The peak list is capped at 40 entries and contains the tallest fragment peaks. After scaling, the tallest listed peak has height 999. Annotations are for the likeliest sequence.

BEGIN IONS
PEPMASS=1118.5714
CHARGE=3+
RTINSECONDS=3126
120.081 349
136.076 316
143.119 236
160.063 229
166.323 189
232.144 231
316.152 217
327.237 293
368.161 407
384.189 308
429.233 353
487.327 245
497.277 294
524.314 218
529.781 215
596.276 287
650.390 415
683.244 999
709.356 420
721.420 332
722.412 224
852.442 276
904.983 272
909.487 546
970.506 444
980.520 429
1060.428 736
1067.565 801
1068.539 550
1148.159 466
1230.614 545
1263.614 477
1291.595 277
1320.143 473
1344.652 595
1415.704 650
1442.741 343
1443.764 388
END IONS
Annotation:
ion	m/z
imm F	120.081
imm Y	136.076
b3	368.161
int PTAN	384.189
y4	487.327
b5	596.276
y5	650.390
b6	709.356
y6	721.420
y8	909.487
y9	980.520
y10	1067.565
y11	1230.614
y12	1344.652
y13	1415.704
b13	1442.741
Matches:
1. YGFLDIIKNYGGTPTANLANYSAGMAYLNLK, probability 0.90
Elemental formula: C154H233N37O45S; Error: +3.6 ppm; Intensity explained: 46%; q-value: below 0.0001; Protein match: Tetratricopeptide TPR_2 repeat-containing protein (Celly_0260, F0RH57); Order taken from the database: Y1-F3, L4-D5, I7-T13, P14-L18, G24-M25, L28-K31

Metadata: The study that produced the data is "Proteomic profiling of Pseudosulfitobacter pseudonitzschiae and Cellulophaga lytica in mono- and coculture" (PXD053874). Species listed for the study: Cellulophaga lytica and Pseudosulfitobacter pseudonitzschiae. Cleavage enzyme: trypsin. These are HCD spectra acquired on Orbitrap Exploris 480.